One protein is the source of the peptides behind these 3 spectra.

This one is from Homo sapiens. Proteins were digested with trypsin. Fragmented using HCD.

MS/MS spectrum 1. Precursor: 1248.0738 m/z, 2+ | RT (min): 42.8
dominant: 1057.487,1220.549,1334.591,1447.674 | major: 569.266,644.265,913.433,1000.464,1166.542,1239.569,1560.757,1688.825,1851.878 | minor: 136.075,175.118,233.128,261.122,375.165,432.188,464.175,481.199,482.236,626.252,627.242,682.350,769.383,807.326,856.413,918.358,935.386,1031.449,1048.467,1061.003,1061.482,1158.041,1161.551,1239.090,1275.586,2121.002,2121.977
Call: YPNGPDYQLLNYGSGSSLSGSYR
Confidence: 0.99
Other contenders: none
Peak annotations:
136.075: Y immonium
175.118: y(1)
233.128: a(2)
261.122: b(2)
375.165: b(3)
432.188: b(4)
481.199: int. PNGPD
482.236: y(4)
569.266: y(5)
626.252: b(6)-18
627.242: b(6)-17
644.265: b(6)
682.350: y(6)
769.383: y(7)
807.326: b(7)
856.413: y(8)
913.433: y(9)
918.358: b(8)-17
935.386: b(8)
1000.464: y(10)
1031.449: b(9)-17
1048.467: b(9)
1057.487: y(11)
1061.003: y(20)^2+
1161.551: b(10)
1166.542: y(22)^2+
1220.549: y(12)
1239.569: precursor-17^2+
1275.586: b(11)
1334.591: y(13)
1447.674: y(14)
1560.757: y(15)
1688.825: y(16)
1851.878: y(17)

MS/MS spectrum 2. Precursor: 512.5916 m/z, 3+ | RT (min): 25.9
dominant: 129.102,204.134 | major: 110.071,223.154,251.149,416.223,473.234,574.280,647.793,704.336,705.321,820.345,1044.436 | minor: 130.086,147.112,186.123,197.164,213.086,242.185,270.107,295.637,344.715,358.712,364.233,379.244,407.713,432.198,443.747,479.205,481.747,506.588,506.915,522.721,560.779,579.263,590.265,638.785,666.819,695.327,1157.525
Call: KLHISHDMTGPDGK
Confidence: 0.99
Other contenders: none
Peak annotations:
110.071: H immonium
129.102: y(1)-18
130.086: y(1)-17
147.112: y(1)
186.123: y(2)-18
204.134: y(2)
213.086: int. PD
223.154: int. LH-28
242.185: b(2)
251.149: int. LH
270.107: int. GPD
358.712: b(6)^2+
364.233: int. LHI
379.244: b(3)
407.713: b(7)-17^2+
416.223: b(7)^2+
432.198: y(12)^3+
473.234: y(5)
479.205: y(9)^2+
481.747: b(8)^2+
506.588: precursor-18^3+
506.915: precursor-17^3+
522.721: y(10)^2+
560.779: b(10)^2+
574.280: y(6)
579.263: y(11)^2+
638.785: y(12)-18^2+
647.793: y(12)^2+
666.819: b(12)^2+
695.327: b(13)^2+
704.336: y(13)^2+
705.321: y(7)
820.345: y(8)
1044.436: y(10)
1157.525: y(11)

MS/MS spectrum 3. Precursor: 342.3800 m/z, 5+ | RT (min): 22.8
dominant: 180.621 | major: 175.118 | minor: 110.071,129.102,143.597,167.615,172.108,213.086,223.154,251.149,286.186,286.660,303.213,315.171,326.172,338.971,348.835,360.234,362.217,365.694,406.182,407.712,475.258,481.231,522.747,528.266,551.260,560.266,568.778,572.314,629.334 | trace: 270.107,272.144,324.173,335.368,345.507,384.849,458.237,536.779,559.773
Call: KLHISHDM[+15.9949]TGPDGKR
Confidence: 0.90
Other contenders: none
Peak annotations:
110.071: H immonium
143.597: y(2)-17^2+
172.108: y(3)-17^2+
175.118: y(1)
180.621: y(3)^2+
213.086: int. PD
223.154: int. LH-28
251.149: int. LH
270.107: int. GPD
286.186: y(2)-17
286.660: y(5)^2+
303.213: y(2)
315.171: y(6)^2+
338.971: precursor-17^5+
360.234: y(3)
362.217: b(3)-17
365.694: y(7)^2+
406.182: y(11)^3+
407.712: b(7)-17^2+
458.237: y(4)-17
475.258: y(4)
481.231: b(8)-17^2+
559.773: b(10)-18^2+
560.266: b(10)-17^2+
568.778: b(10)^2+
572.314: y(5)
629.334: y(6)

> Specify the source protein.
Homeobox protein Hox-B5 (HOXB5, P09067).

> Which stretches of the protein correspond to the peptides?
YPNGPDYQLLNYGSGSSLSGSYR (13-35), KLHISHDMTGPDGK (182-195), KLHISHDMTGPDGKR (182-196).

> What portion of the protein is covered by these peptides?
Coverage = 38/269 residues = 14%.